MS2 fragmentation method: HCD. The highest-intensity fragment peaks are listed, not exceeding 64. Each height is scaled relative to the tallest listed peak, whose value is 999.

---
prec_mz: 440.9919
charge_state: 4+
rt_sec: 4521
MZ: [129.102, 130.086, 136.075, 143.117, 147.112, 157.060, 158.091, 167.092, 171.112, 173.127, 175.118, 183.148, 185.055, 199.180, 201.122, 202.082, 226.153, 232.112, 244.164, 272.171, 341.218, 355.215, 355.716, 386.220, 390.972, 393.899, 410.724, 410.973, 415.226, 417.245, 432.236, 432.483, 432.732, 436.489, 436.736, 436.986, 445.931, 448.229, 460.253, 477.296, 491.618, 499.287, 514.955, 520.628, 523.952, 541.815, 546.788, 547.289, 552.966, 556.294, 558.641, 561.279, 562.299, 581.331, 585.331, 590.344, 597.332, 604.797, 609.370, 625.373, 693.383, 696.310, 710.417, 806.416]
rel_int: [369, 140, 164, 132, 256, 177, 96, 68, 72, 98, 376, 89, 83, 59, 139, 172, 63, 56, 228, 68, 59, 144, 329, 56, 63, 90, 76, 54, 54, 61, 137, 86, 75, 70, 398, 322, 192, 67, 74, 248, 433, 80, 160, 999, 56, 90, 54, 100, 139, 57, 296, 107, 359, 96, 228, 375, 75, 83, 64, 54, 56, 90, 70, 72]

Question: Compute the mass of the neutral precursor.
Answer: 1759.938 Da. Working: subtract the proton mass 1.00728 from the m/z, then multiply by 4.

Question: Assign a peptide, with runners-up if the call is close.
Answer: SNSHRPELVRPALER
Assignment confidence: 99%

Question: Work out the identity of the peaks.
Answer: 175.118 -> y1; 417.245 -> y3; 585.331 -> y5; 477.296 -> y8^2+; 541.815 -> y9^2+; 590.344 -> y10^2+; 393.899 -> y10^3+; 445.931 -> y11^3+; 491.618 -> y12^3+; 520.628 -> y13^3+; 558.641 -> y14^3+; 202.082 -> b2; 158.091 -> y1-17; 185.055 -> b2-17; 436.489 -> precursor-18^4+; 436.736 -> precursor-17^4+; 436.986 -> precursor-17^4+ 13C

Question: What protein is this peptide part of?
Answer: Aldo-keto reductase family 1 member C2 (AKR1C2, P52895), residues 87 to 101.

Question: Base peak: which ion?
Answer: The ion y13^3+ accounts for m/z 520.628: the last 13 residues (SHRPELVRPALER), charge 3+.

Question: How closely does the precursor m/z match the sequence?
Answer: Calculated m/z: 440.9933; error: -3.2 ppm.

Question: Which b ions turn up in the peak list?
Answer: b2.